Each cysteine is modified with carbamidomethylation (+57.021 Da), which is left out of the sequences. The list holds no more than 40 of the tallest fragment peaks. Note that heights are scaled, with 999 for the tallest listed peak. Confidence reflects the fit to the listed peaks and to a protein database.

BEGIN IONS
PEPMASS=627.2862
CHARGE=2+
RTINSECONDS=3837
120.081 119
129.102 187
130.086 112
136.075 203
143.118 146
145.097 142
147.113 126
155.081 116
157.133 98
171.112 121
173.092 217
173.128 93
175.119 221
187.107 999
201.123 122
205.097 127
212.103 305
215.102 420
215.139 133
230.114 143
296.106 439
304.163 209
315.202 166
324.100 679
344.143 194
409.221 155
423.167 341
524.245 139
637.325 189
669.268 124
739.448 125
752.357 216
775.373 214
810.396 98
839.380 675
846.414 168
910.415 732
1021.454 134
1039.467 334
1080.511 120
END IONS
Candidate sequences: {"DVEASDLDFSR": 0.99}
PTMs: none
Elemental formula: C52H80N14O22
Calculated monoisotopic mass: 1252.5572 Da
Share of listed intensity explained: 47%
Backbone bonds with an ion: 8 of 10
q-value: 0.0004
Neutral mass: 1252.558 Da
Order not fixed by the main ion series: D1-V2, F9-S10
Annotation:
  120.081 Imm-F
  175.119 y(1)
  187.107 a(2)
  215.102 b(2)
  344.143 b(3)
  409.221 y(3)
  524.245 y(4)
  637.325 y(5)
  752.357 y(6)
  839.380 y(7)
  910.415 y(8)
  1021.454 y(9)-H2O
  1039.467 y(9)

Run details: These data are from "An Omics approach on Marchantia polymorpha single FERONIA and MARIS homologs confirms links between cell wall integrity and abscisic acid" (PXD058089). Sample organism: Marchantia polymorpha. Conditions of this sample: run type: fraction series; material: thallus with rhizoids; pooled conditions: Tak-1, Tak-2, Mpfer-1, Mpmri-1; extract: strong cation exchange fractionation; fraction: SCX fraction 5. Proteins were cut into peptides with trypsin. Spectra were acquired by HCD fragmentation; the instrument was Q Exactive Plus.